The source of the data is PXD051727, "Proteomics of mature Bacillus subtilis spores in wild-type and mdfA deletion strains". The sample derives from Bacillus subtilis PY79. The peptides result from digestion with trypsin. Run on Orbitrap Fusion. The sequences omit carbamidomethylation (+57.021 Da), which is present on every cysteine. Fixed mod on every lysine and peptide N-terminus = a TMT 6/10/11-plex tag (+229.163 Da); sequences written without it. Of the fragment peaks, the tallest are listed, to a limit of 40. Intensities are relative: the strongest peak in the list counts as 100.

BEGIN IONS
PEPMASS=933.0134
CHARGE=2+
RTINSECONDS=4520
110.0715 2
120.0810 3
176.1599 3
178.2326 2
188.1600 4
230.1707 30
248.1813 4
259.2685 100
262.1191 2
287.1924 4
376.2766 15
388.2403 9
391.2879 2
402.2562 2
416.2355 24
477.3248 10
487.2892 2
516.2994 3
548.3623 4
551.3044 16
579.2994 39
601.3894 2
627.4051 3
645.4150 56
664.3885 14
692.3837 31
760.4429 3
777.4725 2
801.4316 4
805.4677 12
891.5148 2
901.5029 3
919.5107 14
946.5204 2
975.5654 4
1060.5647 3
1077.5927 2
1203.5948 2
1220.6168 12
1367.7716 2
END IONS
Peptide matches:
* GEYIINWDPATK, very strong
Mods: only the fixed ones
Molecular formula: C81[13C]8H135N17[15N]2O24
Monoisotopic mass: 1864.0136 Da
Share of listed intensity explained: 69%
Bonds covered: 11 of 11
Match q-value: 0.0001
Protein: Valine--tRNA ligase (valS, Q05873)
Residues: 175-186
Species: Bacillus subtilis
Residues the ladder does not order: none
Peak labels: 645.4150 y4, 579.2994 b3, 692.3837 b4, 230.1707 whole tag, 416.2355 b2, 551.3044 a3, 376.2766 y1, 919.5107 b6, 664.3885 a4, 805.4677 b5, 1220.6168 b8, 477.3248 y2, 388.2403 a2, 287.1924 b1, 548.3623 y3, 760.4429 y5, 1060.5647 y7, 901.5029 b6-H2O, 627.4051 y4-H2O, 946.5204 y6, 891.5148 a6, 777.4725 a5, 1203.5948 b8-NH3